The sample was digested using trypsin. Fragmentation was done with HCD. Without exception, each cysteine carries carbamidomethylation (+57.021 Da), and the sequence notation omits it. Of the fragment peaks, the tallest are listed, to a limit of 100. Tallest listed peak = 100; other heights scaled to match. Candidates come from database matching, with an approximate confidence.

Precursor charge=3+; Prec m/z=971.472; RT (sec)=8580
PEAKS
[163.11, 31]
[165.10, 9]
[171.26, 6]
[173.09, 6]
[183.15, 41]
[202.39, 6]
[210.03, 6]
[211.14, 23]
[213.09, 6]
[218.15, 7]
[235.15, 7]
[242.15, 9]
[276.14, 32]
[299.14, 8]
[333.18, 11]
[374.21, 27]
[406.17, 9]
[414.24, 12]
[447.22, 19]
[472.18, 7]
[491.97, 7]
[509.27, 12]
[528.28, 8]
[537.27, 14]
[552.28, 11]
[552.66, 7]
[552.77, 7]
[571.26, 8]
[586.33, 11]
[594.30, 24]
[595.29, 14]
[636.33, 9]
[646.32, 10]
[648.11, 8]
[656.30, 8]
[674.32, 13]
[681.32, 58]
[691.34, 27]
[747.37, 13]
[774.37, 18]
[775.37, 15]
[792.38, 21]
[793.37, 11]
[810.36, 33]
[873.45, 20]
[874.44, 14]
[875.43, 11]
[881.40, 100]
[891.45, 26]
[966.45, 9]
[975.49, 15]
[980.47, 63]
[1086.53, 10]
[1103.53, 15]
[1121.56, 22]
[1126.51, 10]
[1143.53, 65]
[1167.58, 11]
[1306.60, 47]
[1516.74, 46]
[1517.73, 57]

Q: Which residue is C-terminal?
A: Lysine, symbol K.

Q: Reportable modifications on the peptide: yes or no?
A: Modifications to report: none.

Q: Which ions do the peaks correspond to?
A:
y2	218.15
y3	333.18
y4	447.22
y5	594.30
y6	681.32
y7	810.36
y8	881.40
y9	980.47
y10	1143.53
y11	1306.60
y13	1516.74
b2	173.09
b4	414.24
b5	528.28
b6	691.34
b7	792.38
b8	891.45
b10	1121.56
y10-NH3	1126.51
b6-NH3	674.32
b7-H2O	774.37
b7-NH3	775.37
b8-H2O	873.45
b8-NH3	874.44
b9-NH3	975.49
b10-H2O	1103.53
internal-PL-CO	183.15
internal-PL	211.14
internal-IQ	242.15
internal-FQ	276.14
internal-PLY	374.21
internal-QNY	406.17
internal-PLYY	537.27
y13 isotope	1517.73

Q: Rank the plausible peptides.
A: TAIQNYTVTEFQPLYYVAESFNDAK
Confidence in the match: very high
Other possibilities: -